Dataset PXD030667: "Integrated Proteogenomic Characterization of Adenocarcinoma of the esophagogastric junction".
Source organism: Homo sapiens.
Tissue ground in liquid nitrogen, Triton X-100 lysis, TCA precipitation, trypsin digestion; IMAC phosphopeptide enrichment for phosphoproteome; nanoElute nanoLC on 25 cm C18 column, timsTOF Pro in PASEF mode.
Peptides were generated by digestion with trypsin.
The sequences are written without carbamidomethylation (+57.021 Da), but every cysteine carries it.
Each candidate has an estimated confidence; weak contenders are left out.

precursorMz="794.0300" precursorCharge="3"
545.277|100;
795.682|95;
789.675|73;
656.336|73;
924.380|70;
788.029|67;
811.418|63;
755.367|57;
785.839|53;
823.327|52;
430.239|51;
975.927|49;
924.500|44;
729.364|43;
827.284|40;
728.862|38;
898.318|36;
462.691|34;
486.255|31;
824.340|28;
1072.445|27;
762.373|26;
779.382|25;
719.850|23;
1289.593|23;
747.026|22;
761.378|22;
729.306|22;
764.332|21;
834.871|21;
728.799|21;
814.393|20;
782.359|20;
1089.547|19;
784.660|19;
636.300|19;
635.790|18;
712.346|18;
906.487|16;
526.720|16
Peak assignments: y4+ 430.239, y6+ +PE 656.336, y7+ +S(+79.97) 823.327, y8+ +T 924.380, y8++ 462.691, y9++ +Q 526.720, y13++ 728.799, y15++ +VL 834.871, b4+ 486.255, b6+ +PE 712.346, b7+ +V 811.418, b8+ +L 924.500, b13++ 728.862, b14++ +T 779.382, b17++ +S(+79.97)PE 975.927, y12-H3PO4++ 636.300, b8-H2O+ 906.487, b13-H2O++ 719.850, p-H3PO4+++ 761.378, p-H2O+++ 788.029, y13++ M+1 729.306, b13++ M+1 729.364
Proposed peptide: EKVEPEVLSTDTQTS(+79.97)PEPGTR, high, 99%
PTMs: phosphorylation on S15 | Mass error: -6.8 ppm | Matched intensity: 54% | Species: Homo sapiens | Neutral mass: 2379.068 Da